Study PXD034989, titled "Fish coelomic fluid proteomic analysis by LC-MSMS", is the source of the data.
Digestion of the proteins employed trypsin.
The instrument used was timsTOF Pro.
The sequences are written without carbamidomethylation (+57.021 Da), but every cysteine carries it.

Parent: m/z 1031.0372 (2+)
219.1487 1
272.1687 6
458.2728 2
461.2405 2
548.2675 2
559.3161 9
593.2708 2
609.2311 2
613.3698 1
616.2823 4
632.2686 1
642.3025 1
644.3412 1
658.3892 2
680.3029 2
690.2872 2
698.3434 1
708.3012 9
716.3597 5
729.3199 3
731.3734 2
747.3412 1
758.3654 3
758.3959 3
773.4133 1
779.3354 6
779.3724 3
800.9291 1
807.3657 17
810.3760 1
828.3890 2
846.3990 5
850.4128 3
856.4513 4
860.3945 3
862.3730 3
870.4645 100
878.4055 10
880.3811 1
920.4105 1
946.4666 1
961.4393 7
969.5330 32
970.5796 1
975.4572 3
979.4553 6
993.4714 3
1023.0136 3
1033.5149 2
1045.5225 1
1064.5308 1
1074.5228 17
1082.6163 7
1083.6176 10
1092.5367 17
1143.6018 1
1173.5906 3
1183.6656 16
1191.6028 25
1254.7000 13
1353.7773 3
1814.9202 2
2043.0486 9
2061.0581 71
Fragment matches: 219.1487 [a2]; 272.1687 [y2]; 458.2728 [y4]; 461.2405 [b4]; 548.2675 [b5]; 559.3161 [y5]; 658.3892 [y6]; 680.3029 [a6]; 690.2872 [b6-H2O]; 708.3012 [b6]; 773.4133 [y7]; 779.3724 [a7]; 800.9291 [y15^2]; 807.3657 [b7]; 850.4128 [a8]; 860.3945 [b8-H2O]; 870.4645 [y8]; 878.4055 [b8]; 961.4393 [b9-H2O]; 969.5330 [y9]; 979.4553 [b9]; 1074.5228 [b10-H2O]; 1082.6163 [y10]; 1092.5367 [b10]; 1173.5906 [b11-H2O]; 1183.6656 [y11]; 1191.6028 [b11]; 1254.7000 [y12]; 1353.7773 [y13]; 1814.9202 [y17]; 2061.0581 [prec]
Possible sequences: {"VFVDSCVATLVPDVTSVPR": "90%", "VFVDSCVATIVPDVTSVPR": "10%"}
The I/L forms fit the peaks equally well.
Elemental formula: C91H149N23O29S
Calculated monoisotopic mass: 2060.0612 Da
Precursor error: -0.7 ppm
Intensity explained: 81%
Bond coverage: 14 of 18
Residues the ladder does not order: V1-F2, V3-D4, S16-V17, P18-R19